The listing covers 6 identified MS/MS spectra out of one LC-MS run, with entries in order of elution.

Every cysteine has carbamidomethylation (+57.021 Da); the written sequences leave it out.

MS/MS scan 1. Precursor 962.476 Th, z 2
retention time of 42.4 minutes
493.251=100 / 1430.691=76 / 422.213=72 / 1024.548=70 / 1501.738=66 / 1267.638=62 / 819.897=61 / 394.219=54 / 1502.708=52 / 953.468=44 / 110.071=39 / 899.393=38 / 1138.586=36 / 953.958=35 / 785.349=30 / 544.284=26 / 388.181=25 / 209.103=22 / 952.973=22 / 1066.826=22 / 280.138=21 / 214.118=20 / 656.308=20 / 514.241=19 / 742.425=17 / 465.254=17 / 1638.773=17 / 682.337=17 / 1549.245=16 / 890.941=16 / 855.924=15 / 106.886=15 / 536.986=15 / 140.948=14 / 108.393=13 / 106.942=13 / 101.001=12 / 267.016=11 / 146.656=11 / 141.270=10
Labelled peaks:
388.181 y5
544.284 y6
742.425 y8
1024.548 y11
1138.586 y12
1267.638 y13
1430.691 y14
1501.738 y15
1638.773 y16
819.897 y16++
890.941 y18++
214.118 b3
422.213 b5
493.251 b6
656.308 b7
785.349 b8
899.393 b9
394.219 a5
465.254 a6
952.973 parent-H2O++
953.468 parent-NH3++
209.103 internal AH
280.138 internal AAH
110.071 imm H
First choice: AAAAHAYENPNAVVRPGGGT at M+1 0.99

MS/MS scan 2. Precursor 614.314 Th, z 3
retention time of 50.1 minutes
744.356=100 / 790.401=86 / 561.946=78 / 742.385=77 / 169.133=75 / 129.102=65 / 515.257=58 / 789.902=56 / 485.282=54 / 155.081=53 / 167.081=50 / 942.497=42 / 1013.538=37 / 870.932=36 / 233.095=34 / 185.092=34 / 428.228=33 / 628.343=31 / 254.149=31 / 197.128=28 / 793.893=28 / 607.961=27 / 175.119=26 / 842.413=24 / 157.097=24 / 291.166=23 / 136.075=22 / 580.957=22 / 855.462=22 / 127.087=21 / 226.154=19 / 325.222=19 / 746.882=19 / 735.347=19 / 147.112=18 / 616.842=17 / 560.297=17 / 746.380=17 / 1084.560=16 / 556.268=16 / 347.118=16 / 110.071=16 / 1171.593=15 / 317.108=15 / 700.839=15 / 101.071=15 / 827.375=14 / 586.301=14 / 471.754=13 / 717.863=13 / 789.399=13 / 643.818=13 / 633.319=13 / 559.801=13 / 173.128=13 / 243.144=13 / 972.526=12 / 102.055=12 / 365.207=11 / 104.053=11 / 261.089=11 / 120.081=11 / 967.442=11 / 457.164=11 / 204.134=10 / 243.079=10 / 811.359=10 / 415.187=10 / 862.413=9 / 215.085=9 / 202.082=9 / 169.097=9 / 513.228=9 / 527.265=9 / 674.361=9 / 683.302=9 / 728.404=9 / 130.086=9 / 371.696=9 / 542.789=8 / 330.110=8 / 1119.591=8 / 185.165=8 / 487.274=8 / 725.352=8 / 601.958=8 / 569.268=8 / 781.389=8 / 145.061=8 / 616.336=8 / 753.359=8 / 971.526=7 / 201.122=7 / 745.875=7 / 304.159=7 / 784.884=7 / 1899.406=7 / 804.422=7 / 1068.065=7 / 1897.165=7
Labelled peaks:
147.112 y1
204.134 y2
291.166 y3
428.228 y4
515.257 y5
628.343 y6
742.385 y7
371.696 y7++
855.462 y8
942.497 y9
471.754 y9++
1013.538 y10
1084.560 y11
542.789 y11++
1171.593 y12
586.301 y12++
643.818 y13++
700.839 y14++
744.356 y15++
793.893 y16++
842.413 y17++
561.946 y17+++
870.932 y18++
580.957 y18+++
157.097 b2
254.149 b3
827.375 b9
130.086 y1-NH3
725.352 y7-NH3
735.347 y15-H2O++
784.884 y16-H2O++
862.413 y18-NH3++
967.442 b11-H2O
129.102 a2
226.154 a3
127.087 internal GP-CO
145.061 internal SG
155.081 internal GP
169.133 internal PV-CO
173.128 internal SL-CO
197.128 internal PV
201.122 internal SL
202.082 internal SN
317.108 internal SND
513.228 internal PVSND
110.071 imm H
First choice: VGPVSNDSAASLNISHSGK at M+1 0.99

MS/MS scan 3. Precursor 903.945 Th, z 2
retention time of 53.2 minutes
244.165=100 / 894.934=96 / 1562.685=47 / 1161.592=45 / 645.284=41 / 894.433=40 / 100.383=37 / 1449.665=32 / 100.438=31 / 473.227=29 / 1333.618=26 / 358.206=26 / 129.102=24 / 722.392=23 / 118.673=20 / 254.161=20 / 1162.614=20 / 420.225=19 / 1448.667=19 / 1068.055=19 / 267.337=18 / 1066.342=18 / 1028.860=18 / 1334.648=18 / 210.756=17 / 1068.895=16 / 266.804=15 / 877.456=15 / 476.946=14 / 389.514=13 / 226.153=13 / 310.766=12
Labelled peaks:
244.165 y2
358.206 y3
473.227 y4
645.284 y6
254.161 b2
722.392 b7
1161.592 b11
1448.667 b14
129.102 y1-H2O
226.153 y2-H2O
894.433 parent-H2O++
894.934 parent-NH3++
1449.665 b14 iso1
First choice: RPSGPNLPNLDGDDNPK at M+1 0.90

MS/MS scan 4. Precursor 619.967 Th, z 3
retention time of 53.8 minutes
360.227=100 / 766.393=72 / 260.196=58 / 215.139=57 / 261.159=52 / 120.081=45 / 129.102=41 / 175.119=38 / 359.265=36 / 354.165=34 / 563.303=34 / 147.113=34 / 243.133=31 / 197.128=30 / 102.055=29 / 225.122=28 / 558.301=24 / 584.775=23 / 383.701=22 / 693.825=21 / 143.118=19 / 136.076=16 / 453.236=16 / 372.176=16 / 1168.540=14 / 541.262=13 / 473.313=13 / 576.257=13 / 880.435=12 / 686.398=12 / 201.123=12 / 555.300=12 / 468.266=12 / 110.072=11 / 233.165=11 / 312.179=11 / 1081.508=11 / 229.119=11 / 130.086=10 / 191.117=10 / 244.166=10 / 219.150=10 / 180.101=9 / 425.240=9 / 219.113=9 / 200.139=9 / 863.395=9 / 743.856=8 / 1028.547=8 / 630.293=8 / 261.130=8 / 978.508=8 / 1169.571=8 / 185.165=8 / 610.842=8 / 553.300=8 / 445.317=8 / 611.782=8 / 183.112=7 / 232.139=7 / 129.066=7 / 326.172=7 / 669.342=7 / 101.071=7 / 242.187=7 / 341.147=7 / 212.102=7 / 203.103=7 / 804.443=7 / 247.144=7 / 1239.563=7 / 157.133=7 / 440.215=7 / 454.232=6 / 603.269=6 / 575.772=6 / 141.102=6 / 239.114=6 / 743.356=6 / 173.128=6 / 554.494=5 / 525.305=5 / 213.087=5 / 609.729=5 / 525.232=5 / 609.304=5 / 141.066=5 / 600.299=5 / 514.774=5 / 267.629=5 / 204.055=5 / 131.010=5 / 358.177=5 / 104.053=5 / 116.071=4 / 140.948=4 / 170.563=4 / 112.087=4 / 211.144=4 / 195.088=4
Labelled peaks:
175.119 y1
312.179 y2
468.266 y4
555.300 y5
669.342 y6
766.393 y7
383.701 y7++
880.435 y8
1081.508 y11
541.262 y11++
1168.540 y12
584.775 y12++
1239.563 y13
693.825 y14++
743.356 y15++
243.133 b2
372.176 b3
326.172 y6-H2O++
575.772 y12-H2O++
576.257 y12-NH3++
611.782 y13-NH3++
225.122 b2-H2O
354.165 b3-H2O
453.236 b4-H2O
600.299 b5-H2O
102.055 a1
215.139 a2
191.117 internal FA-CO
201.123 internal EV-CO
212.102 internal NP
219.113 internal FA
219.150 internal VF-CO
229.119 internal EV
247.144 internal VF
110.072 imm H
112.087 imm R-NH3
120.081 imm F
743.856 y15++ iso1
First choice: ELEVFASGGSNPNSGVHR at M+1 0.99

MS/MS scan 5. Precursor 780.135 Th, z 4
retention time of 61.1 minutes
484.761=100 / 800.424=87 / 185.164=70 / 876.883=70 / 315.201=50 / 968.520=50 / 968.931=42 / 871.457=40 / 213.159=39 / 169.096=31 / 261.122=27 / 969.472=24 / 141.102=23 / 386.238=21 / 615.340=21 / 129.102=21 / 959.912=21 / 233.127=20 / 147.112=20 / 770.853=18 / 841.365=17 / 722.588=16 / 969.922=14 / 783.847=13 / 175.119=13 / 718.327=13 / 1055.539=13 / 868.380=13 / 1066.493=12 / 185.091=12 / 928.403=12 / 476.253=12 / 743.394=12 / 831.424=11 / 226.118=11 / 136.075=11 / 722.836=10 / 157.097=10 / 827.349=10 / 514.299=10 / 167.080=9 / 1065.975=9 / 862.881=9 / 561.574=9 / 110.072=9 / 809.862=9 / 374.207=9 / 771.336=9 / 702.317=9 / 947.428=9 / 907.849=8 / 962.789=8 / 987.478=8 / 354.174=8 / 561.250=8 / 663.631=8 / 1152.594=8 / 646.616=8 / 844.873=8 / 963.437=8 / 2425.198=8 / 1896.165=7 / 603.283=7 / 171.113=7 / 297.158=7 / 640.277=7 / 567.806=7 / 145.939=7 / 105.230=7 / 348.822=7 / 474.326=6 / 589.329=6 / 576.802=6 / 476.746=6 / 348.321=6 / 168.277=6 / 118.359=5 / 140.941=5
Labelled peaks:
147.112 y1
315.201 y3
386.238 y4
514.299 y5
615.340 y6
743.394 y7
800.424 y8
871.457 y9
968.520 y10
484.761 y10++
1055.539 y11
1152.594 y12
576.802 y12++
213.159 b2
947.428 b16++
129.102 y1-H2O
476.253 y10-NH3++
567.806 y12-H2O++
963.437 y19-NH3++
1066.493 b19-NH3++
185.164 a2
141.102 internal AP-CO
157.097 internal PS-CO
167.080 internal PS-H2O
169.096 internal AP
185.091 internal PS
226.118 internal PAG
233.127 internal PY-CO
261.122 internal PY
354.174 internal PAGQ
374.207 internal PYL
589.329 internal PYLSK
136.075 imm Y
First choice: LVPYLSKEEDKDM(ox)DVDAPSPAGQTQAPAK at M+1 0.85

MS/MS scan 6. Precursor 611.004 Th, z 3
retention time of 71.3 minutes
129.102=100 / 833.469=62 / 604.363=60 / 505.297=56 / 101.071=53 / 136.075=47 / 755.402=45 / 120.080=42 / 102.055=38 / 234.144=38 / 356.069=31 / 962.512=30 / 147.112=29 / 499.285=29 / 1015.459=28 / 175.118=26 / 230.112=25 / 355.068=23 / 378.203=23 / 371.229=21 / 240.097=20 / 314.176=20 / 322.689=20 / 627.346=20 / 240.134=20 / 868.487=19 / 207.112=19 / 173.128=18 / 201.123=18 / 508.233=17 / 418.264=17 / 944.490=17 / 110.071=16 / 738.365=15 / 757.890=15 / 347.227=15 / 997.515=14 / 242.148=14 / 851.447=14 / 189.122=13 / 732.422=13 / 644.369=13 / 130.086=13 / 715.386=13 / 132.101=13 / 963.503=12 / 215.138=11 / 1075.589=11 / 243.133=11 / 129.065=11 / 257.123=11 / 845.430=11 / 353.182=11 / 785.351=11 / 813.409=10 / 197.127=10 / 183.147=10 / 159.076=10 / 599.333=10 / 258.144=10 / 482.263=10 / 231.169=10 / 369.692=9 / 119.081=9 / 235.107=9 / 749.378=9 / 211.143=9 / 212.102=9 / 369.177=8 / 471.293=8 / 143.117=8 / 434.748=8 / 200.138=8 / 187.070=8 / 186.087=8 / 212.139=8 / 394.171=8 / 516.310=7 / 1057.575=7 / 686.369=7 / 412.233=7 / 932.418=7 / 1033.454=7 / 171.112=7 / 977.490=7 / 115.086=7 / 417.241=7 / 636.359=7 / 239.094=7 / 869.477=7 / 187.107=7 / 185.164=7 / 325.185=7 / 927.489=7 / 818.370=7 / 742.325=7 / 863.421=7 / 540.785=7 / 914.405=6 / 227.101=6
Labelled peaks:
147.112 y1
234.144 y2
347.227 y3
418.264 y4
505.297 y5
604.363 y6
732.422 y7
833.469 y8
417.241 y8++
962.512 y9
1075.589 y10
851.447 y15++
258.144 b2
371.229 b3
499.285 b4
627.346 b5
314.176 b5++
755.402 b6
378.203 b6++
868.487 b7
434.748 b7++
129.102 y1-H2O
130.086 y1-NH3
201.123 y4-NH3++
240.134 b2-H2O
482.263 b4-NH3
369.692 b6-NH3++
540.785 b9-H2O++
471.293 a4
159.076 internal SA
187.107 internal VS
212.102 internal TQ-H2O
215.138 internal EL-CO
230.112 internal TQ
242.148 internal LQ
243.133 internal EL
257.123 internal QQ
101.071 imm Q
102.055 imm E
First choice: KELQQQLETQVSALSK at M+1 0.99

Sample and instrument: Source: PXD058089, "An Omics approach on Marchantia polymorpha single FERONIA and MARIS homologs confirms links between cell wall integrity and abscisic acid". The specimen is from Marchantia polymorpha. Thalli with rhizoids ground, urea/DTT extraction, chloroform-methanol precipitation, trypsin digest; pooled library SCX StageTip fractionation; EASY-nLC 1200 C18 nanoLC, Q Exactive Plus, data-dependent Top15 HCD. Protein cleavage by trypsin. Tandem mass spectra were obtained on Q Exactive Plus by means of HCD fragmentation.